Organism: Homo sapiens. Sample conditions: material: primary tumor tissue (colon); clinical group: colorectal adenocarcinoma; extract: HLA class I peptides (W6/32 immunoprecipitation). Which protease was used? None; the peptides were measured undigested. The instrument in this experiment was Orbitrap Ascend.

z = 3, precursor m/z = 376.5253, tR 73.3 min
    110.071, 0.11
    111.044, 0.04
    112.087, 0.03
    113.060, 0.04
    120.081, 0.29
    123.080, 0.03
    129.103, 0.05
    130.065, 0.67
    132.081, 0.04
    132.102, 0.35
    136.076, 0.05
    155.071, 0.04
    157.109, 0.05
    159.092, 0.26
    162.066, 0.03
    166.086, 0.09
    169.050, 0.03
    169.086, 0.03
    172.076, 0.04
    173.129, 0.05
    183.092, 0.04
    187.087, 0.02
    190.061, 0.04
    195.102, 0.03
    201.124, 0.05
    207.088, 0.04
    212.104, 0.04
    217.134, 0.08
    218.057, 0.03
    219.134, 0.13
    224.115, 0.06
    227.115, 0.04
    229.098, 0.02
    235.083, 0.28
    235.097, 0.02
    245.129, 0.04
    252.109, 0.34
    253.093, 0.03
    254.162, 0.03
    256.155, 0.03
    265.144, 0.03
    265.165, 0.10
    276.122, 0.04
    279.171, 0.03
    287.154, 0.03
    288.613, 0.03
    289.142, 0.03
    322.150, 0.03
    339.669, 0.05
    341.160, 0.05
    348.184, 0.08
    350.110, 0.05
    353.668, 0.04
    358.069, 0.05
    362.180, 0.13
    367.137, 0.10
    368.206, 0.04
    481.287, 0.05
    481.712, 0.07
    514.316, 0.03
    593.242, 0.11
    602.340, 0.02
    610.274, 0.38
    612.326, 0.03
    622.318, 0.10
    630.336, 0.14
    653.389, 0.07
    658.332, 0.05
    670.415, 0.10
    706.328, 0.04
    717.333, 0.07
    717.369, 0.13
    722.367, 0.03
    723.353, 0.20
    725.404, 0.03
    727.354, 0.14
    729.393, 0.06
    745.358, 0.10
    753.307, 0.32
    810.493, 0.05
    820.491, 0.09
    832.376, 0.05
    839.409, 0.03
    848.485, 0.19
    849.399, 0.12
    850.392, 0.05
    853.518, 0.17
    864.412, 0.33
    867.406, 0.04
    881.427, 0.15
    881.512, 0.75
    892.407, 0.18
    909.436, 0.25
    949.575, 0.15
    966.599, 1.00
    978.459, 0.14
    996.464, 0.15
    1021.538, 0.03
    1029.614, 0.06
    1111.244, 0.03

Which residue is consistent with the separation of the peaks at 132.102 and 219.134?
Peak-to-peak difference 87.032; matches serine (S), residue mass 87.032.

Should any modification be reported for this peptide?
The answer is no.

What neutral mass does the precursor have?
1126.554 Da. Working: subtract the proton mass 1.00728 from the m/z, then multiply by 3.

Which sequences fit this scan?
1. NHDSRLWSL | very strong, 99%

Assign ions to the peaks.
132.102 → y1 +L
219.134 → y2 +S
252.109 → b2 +NH
367.137 → b3 +D
610.274 → b5 +SR
723.353 → b6 +L
362.180 → b6^2+
909.436 → b7 +W
996.464 → b8 +S
201.124 → y2-H2O
235.083 → b2-NH3
350.110 → b3-NH3
593.242 → b5-NH3
706.328 → b6-NH3
353.668 → b6-NH3^2+
892.407 → b7-NH3
978.459 → b8-H2O
224.115 → a2
110.071 → immonium H
112.087 → immonium R-NH3
159.092 → immonium W

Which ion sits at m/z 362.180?
m/z 362.180 = b6^2+; the first 6 residues (NHDSRL), charge 2+.

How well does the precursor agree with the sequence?
theoretical_mz=376.5246; error=+1.9 ppm.